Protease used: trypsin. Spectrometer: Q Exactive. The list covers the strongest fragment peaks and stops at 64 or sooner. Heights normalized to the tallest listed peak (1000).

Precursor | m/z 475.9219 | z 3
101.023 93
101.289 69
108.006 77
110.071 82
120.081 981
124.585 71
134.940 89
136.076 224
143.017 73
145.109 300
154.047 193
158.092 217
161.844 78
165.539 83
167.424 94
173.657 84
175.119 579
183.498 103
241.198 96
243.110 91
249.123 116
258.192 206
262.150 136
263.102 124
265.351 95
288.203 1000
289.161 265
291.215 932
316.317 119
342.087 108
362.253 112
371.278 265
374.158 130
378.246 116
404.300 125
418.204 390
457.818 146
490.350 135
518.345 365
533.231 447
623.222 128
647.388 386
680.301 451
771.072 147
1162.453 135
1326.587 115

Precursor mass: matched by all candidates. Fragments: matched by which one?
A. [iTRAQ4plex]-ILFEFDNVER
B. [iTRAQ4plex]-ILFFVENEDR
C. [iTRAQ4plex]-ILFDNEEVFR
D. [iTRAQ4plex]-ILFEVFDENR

Choice D ([iTRAQ4plex]-ILFEVFDENR). How many b and y ions does each candidate match? 5 for A, 5 for B, 4 for C and 9 for D.

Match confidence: high, 85%
Other possibilities: [iTRAQ4plex]-LLFEVFDENR (very low, 15%)
Peak annotations, assuming the first:
- immonium F, 120.081
- whole tag, 145.109
- y1-NH3, 158.092
- y1, 175.119
- b1, 258.192
- int. FD, 263.102
- y2, 289.161
- b2, 371.278
- y3, 418.204
- a3, 490.350
- b3, 518.345
- y4, 533.231
- b4, 647.388
- y5, 680.301